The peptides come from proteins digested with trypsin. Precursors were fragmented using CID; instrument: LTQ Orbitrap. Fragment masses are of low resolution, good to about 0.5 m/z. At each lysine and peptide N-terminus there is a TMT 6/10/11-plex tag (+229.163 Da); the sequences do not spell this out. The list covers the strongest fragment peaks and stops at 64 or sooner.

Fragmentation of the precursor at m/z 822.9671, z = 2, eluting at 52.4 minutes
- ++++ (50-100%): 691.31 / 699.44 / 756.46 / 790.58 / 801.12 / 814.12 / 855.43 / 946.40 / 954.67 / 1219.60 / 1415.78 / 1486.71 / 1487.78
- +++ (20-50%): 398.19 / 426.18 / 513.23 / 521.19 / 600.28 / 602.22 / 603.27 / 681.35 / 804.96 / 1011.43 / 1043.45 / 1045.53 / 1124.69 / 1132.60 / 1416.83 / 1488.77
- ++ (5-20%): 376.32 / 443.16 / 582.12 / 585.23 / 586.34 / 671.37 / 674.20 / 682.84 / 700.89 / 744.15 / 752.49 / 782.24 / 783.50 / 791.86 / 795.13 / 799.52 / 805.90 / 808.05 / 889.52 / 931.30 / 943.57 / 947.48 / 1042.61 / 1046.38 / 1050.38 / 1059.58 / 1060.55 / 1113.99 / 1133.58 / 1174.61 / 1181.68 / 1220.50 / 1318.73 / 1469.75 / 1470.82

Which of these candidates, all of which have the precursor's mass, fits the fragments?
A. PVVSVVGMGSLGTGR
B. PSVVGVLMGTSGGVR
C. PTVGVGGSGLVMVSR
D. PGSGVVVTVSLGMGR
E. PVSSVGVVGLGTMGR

Choice E (PVSSVGVVGLGTMGR).

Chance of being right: 99%
Matched peaks:
521.19 → y5
691.31 → y7 +GL
889.52 → y9 +VV
946.40 → y10 +G
1045.53 → y11 +V
1132.60 → y12 +S
1219.60 → y13 +S
1318.73 → y14 +V
426.18 → b2 +PV
513.23 → b3 +S
600.28 → b4 +S
699.44 → b5 +V
756.46 → b6 +G
855.43 → b7 +V
954.67 → b8 +V
1011.43 → b9 +G
1124.69 → b10 +L
1181.68 → b11 +G
1470.82 → b14 +TMG
681.35 → b5-H2O
398.19 → a2
671.37 → a5
814.12 → p-H2O++
947.48 → y10 isotope
1046.38 → y11 isotope
1133.58 → y12 isotope
1220.50 → y13 isotope